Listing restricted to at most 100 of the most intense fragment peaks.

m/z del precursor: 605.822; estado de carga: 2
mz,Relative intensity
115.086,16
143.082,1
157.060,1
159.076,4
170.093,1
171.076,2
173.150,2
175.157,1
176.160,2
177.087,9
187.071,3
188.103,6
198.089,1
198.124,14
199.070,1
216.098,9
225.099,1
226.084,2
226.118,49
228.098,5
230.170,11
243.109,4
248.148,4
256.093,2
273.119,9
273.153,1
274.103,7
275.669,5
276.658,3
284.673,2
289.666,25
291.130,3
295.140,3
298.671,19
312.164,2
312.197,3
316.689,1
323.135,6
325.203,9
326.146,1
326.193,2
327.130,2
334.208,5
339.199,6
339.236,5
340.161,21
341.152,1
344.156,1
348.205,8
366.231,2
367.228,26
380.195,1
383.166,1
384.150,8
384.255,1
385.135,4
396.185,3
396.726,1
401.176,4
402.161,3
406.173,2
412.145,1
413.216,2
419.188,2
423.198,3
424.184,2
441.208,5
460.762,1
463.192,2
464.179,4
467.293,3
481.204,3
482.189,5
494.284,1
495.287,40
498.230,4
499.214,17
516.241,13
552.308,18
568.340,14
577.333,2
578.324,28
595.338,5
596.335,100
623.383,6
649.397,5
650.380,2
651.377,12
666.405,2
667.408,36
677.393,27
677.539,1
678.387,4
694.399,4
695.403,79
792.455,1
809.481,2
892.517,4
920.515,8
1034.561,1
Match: [TMT6plex]-HQTVPQNTG
Confidence in the match: 99%
Molecular formula: C48[13C]4H84N15[15N]O17
Monoisotopic mass: 1209.6305 Da
Intensity explained: 71%
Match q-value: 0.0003
Species: Homo sapiens
Neutral mass: 1209.629 Da
Peptide ends: one end was not made by the enzyme
Residues whose order the peaks leave open: T8-G9
Peak labels:
* 177.087 = y2+
* 291.130 = y3+
* 419.188 = y4+
* 516.241 = y5+
* 367.228 = b1+
* 495.287 = b2+
* 596.335 = b3+
* 695.403 = b4+
* 348.205 = b4++
* 792.455 = b5+
* 920.515 = b6+
* 460.762 = b6++
* 1034.561 = b7+
* 159.076 = y2-H2O+
* 273.119 = y3-H2O+
* 274.103 = y3-NH3+
* 401.176 = y4-H2O+
* 402.161 = y4-NH3+
* 498.230 = y5-H2O+
* 499.214 = y5-NH3+
* 578.324 = b3-H2O+
* 677.393 = b4-H2O+
* 339.199 = b4-H2O++
* 339.236 = a1+
* 467.293 = a2+
* 568.340 = a3+
* 667.408 = a4+
* 892.517 = a6+
* 188.103 = NT-CO internal
* 198.089 = NT-H2O internal
* 198.124 = PQ-CO internal
* 216.098 = NT internal
* 226.118 = PQ internal
* 243.109 = QN internal
* 326.146 = QNT-H2O internal
* 340.161 = PQN internal
* 344.156 = QNT internal
* 441.208 = PQNT internal
* 230.170 = cleaved tag

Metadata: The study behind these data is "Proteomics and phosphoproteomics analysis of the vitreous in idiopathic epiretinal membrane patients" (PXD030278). The biological source of the sample is Homo sapiens. Sample conditions: material: vitreous humor. Digestion: trypsin. Mass spectrometer: Orbitrap Exploris 480. Fragmentation method: HCD.